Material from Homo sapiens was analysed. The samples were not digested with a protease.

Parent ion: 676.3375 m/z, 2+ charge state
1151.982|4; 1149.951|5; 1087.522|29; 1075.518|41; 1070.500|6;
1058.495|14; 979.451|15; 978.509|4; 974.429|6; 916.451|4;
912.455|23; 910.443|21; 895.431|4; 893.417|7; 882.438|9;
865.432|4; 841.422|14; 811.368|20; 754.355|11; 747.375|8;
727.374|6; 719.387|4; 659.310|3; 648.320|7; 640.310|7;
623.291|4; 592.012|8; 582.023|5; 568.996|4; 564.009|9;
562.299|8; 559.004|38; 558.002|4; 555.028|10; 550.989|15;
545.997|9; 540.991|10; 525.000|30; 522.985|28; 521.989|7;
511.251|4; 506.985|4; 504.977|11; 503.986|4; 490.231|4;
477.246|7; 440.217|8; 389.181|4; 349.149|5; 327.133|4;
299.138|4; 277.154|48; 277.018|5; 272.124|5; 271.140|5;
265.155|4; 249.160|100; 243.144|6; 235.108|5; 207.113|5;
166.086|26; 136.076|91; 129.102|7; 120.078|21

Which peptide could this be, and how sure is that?
LYYANKYNGVF
Assignment confidence: 0.99

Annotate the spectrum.
* 136.076 = imm(Y)
* 166.086 = y1
* 207.113 = internal YA-CO
* 235.108 = internal YA
* 243.144 = internal NK
* 249.160 = a2
* 265.155 = y2
* 271.140 = internal NGV
* 277.154 = b2
* 299.138 = internal YY-CO
* 327.133 = internal YY
* 349.149 = internal YAN
* 440.217 = b3
* 477.246 = internal YANK
* 511.251 = b4
* 727.374 = y6
* 841.422 = y7
* 895.431 = y8-NH3
* 912.455 = y8
* 916.451 = b7
* 1058.495 = y9-NH3
* 1070.500 = b9-NH3
* 1075.518 = y9
* 1087.522 = b9

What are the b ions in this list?
b2, b3, b4, b7 and b9.

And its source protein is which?
Albumin (ALB, P02769, Bos taurus), residues 178 to 188.

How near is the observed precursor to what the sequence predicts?
theoretical_mz=676.3377; error=-0.3 ppm.